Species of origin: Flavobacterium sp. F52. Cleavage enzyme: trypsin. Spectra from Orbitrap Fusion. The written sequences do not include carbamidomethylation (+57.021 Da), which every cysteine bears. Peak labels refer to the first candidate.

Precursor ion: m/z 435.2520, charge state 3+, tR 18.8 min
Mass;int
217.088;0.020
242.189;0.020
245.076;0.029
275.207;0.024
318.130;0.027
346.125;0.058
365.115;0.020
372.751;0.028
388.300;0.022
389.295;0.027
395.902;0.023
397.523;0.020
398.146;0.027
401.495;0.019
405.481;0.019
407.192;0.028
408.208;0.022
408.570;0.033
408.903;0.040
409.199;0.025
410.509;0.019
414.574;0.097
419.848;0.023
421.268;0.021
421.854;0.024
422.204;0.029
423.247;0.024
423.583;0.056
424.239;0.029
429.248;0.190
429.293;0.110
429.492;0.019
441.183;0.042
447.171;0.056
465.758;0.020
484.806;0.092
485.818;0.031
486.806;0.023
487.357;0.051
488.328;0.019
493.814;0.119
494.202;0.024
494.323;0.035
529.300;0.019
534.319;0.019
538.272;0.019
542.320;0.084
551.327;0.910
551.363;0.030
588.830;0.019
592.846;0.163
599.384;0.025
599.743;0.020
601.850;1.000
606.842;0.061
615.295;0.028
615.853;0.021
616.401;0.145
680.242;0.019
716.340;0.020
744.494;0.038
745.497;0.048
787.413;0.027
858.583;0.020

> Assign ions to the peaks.
275.207	y2 +KK
487.357	y4 +VL
616.401	y5 +E
744.494	y6 +K
372.751	y6++
429.293	y7++ +L
493.814	y8++ +E
551.327	y9++ +D
601.850	y10++ +T
318.130	b3 +TTD
447.171	b4 +E
409.199	b7++ +LKE
484.806	y8-H2O++
542.320	y9-H2O++
592.846	y10-H2O++
429.248	parent-H2O+++
245.076	DE internal
346.125	TDE internal

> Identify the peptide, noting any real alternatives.
- TTDELKEVLKK (99%)

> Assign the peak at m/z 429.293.
m/z 429.293 represents y7++, namely the last 7 residues (LKEVLKK), charge 2+.

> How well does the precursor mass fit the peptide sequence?
The calculated m/z equals 435.2538; accordingly, the error equals -4.1 ppm.